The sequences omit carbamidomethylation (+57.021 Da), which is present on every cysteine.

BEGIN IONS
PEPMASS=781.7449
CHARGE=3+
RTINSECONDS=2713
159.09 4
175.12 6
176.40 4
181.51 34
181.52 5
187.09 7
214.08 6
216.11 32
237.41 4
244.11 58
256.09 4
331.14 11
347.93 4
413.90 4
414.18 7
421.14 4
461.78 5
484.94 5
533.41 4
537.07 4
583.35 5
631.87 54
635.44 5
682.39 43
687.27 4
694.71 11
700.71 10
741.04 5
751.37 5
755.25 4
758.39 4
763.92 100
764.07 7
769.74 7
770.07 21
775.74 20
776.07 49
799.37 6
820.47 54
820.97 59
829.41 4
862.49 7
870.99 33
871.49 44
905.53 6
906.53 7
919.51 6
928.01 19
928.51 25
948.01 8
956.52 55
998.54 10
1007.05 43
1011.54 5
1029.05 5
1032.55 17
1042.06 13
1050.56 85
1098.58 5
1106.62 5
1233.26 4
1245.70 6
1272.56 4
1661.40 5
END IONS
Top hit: GWSTGNTLYTPSGVPIQRPGVR [99%]
Mods: none; Formula: C104H163N31O31; Calculated mass: 2342.2131 Da; Mass error: -0.1 ppm; From protein: Pyruvate kinase (CHLRE_05g234700v5, A0A2K3DST4); Location: 677-698; Species: Chlamydomonas reinhardtii; Stretches of unproven order: G1-W2, S12-V14, P15-V21
Fragment annotation: 763.92 [y14^2], 1050.56 [y20^2], 820.97 [y15^2+i], 244.11 [b2], 956.52 [y18^2], 631.87 [y12^2], 820.47 [y15^2], 776.07 [p-17^3], 871.49 [y16^2+i], 1007.05 [y19^2], 682.39 [y13^2], 870.99 [y16^2], 216.11 [a2], 928.51 [y17^2+i], 775.74 [p-18^3], 928.01 [y17^2], 1042.06 [y20-17^2], 331.14 [b3], 700.71 [y20^3], 948.01 [y18-17^2], 414.18 [b4-18], 906.53 [y8-17+i], 905.53 [y8-17], 1245.70 [y12-17], 175.12 [y1], 799.37 [b8-18], 461.78 [y8^2], 583.35 [y11^2], 687.27 [b7-17], 159.09 [immonium W]

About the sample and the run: Species of origin: Chlamydomonas reinhardtii. Deciliated cilia cross-linked in situ with 1 mM DSSO, acetone precipitated, reduced, alkylated, digested with trypsin/LysC, C18 desalted, fractionated by Superdex 30 size exclusion chromatography; Orbitrap Eclipse LC-MS with FAIMS at several compensation voltages. The sample: strain: CC-4422 (dhc1b-3, mt+); genotype: dhc1b-3 temperature-sensitive dynein-2 heavy chain mutant; material: cilia; treatment: 34 °C for 10 hours, in situ DSSO cross-linking; medium: Tris-acetate-phosphate (TAP); extract: DSSO cross-linked peptides, size exclusion chromatography fraction; fraction: SEC C4. Cleaved with trypsin. Instrument = Orbitrap Eclipse.